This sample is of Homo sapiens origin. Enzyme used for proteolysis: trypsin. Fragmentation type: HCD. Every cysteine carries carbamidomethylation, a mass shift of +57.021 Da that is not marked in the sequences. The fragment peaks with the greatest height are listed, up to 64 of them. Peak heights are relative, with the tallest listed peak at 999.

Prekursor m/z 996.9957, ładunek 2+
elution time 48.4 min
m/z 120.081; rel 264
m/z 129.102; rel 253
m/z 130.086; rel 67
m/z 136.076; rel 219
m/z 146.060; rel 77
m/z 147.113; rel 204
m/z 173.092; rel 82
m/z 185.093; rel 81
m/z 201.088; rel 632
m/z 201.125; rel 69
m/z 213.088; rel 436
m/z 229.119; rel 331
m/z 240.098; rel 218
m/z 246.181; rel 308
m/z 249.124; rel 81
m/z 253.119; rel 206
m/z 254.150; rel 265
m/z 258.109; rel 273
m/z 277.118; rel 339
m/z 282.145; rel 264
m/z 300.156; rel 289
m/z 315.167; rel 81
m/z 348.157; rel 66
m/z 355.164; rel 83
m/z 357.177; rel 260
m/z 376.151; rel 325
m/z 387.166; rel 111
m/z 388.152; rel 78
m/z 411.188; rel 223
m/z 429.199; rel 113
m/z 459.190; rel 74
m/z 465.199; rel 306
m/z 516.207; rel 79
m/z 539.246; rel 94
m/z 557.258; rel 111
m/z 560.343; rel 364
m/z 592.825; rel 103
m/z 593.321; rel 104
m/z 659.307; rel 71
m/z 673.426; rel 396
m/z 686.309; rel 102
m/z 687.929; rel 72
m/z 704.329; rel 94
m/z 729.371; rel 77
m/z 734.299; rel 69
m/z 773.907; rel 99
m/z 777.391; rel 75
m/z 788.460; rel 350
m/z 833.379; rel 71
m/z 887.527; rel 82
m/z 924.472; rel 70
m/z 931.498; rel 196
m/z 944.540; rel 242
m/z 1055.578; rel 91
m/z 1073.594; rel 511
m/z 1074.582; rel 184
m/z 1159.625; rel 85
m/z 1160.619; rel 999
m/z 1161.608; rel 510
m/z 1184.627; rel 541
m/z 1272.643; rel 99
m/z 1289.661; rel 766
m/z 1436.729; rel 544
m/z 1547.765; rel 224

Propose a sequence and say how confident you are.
{"EAVEQFESQ(+0.98)GVDLSNIVK": "99%"}

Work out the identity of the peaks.
120.081: F immonium, 129.102: y1-H2O, 130.086: y1-NH3, 147.113: y1, 173.092: a2, 201.088: b2, 201.125: internal LS, 229.119: internal VE, 240.098: internal EQ-H2O, 246.181: y2, 249.124: internal FE-CO, 258.109: internal EQ, 277.118: internal FE, 282.145: b3-H2O, 300.156: b3, 315.167: internal LSN, 357.177: internal VEQ, 411.188: b4-H2O, 429.199: b4, 539.246: b5-H2O, 557.258: b5, 560.343: y5, 673.426: y6, 704.329: b6, 788.460: y7, 887.527: y8, 944.540: y9, 1055.578: y10-H2O, 1073.594: y10, 1160.619: y11, 1272.643: y12-NH3, 1289.661: y12, 1436.729: y13, 1547.765: y14-NH3

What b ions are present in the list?
b2, b3, b4, b5 and b6.